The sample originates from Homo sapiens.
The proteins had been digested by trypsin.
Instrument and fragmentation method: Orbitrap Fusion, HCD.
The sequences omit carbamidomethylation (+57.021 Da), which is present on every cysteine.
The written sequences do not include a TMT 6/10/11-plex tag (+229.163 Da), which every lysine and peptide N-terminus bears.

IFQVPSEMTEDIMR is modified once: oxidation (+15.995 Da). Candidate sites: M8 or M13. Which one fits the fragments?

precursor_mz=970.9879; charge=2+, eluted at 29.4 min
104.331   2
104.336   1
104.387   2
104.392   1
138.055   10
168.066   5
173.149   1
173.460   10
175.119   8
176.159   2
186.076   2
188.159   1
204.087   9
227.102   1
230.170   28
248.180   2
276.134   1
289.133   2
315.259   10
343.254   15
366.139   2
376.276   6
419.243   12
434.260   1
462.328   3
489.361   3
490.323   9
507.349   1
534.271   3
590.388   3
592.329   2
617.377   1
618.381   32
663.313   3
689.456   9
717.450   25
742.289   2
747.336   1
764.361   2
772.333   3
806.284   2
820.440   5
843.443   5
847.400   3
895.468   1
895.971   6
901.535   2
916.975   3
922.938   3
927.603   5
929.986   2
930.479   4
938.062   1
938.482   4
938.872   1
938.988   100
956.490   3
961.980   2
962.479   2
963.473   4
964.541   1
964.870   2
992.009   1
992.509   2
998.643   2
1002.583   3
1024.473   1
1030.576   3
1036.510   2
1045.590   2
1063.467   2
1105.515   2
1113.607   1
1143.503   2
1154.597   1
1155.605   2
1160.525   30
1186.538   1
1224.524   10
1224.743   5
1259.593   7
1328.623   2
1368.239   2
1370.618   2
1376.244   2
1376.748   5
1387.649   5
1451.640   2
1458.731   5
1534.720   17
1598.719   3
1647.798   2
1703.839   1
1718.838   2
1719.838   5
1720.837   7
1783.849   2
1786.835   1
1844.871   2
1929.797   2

y3 at 419.243, y4 at 534.271 and y5 at 663.313 will fit M8 but will not fit M13. Position of the modification: M8. Written out: IFQVPSEM[Oxidation]TEDIMR.

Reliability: very strong, 99%
Peak identities: 175.119 is y1; 419.243 is y3; 534.271 is y4; 663.313 is y5; 764.361 is y6; 1224.524 is y10; 1451.640 is y12; 1598.719 is y13; 343.254 is b1; 490.323 is b2; 618.381 is b3; 717.450 is b4; 901.535 is b6; 1030.576 is b7; 289.133 is y2-NH3; 747.336 is y6-NH3; 847.400 is y7-CH4SO; 1063.467 is y9-CH4SO; 1160.525 is y10-CH4SO; 1259.593 is y11-CH4SO; 1387.649 is y12-CH4SO; 1534.720 is y13-CH4SO; 1113.607 is b8-CH4SO; 1458.731 is b11-CH4SO; 315.259 is a1; 462.328 is a2; 590.388 is a3; 689.456 is a4; 1002.583 is a7; 938.988 is precursor-CH4SO^2; 961.980 is precursor-H2O^2; 962.479 is precursor-NH3^2; 230.170 is whole tag